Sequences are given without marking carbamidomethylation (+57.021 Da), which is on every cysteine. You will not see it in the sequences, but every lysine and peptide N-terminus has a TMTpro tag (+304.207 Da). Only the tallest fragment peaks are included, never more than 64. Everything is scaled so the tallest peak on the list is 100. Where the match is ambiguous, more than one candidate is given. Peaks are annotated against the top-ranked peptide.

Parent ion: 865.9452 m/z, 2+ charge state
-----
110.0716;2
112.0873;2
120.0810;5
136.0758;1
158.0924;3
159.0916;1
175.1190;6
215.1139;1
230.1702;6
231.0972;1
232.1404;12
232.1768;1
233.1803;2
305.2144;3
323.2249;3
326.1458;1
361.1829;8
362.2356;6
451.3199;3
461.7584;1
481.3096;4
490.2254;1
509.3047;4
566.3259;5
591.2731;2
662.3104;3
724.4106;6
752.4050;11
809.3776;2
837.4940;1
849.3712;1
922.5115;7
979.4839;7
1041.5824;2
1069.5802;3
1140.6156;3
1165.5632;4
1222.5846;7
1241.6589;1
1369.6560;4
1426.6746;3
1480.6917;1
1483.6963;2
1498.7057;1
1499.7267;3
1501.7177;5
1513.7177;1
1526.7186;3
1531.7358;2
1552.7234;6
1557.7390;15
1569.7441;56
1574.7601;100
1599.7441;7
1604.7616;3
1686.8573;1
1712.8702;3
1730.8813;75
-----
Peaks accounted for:
  175.12 y1 +R
  232.14 y2 +G
  361.18 y3 +E
  490.23 y4 +E
  591.27 y5 +T
  662.31 y6 +A
  809.38 y7 +F
  979.48 y9 +IG
  1165.56 y10 +W
  1222.58 y11 +G
  1369.66 y12 +F
  362.24 b1 +G
  509.30 b2 +F
  566.33 b3 +G
  752.41 b4 +W
  922.51 b6 +IG
  1069.58 b7 +F
  1140.62 b8 +A
  1241.66 b9 +T
  158.09 y1-NH3
  215.11 y2-NH3
  849.37 y8-NH3
  481.31 a2
  724.41 a4
  1041.58 a7
  1730.88 precursor
  112.09 immonium R-NH3
  120.08 immonium F
  159.09 immonium W
  305.21 tag ion
Proposed peptides:
1. GFGWIGFATEEGR - very high
PTMs: only the fixed ones; Elemental formula: C74[13C]7H116N18[15N]2O22; Precursor error: +0.6 ppm; Intensity explained: 46%; Backbone bonds with an ion: 11 of 12; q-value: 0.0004; From protein: SRA stem-loop-interacting RNA-binding protein, mitochondrial (SLIRP, A0A9F3QTZ5); Observed mass: 1729.876 Da

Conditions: The origin of the sample is Python bivittatus. Experimental condition: material: heart ventricle tissue; mixed: pooled feeding timepoints (TMT multiplex). The protease used was trypsin. What were the spectra measured on? Q Exactive HF-X. Note that fragments of known charge are reported as if singly charged.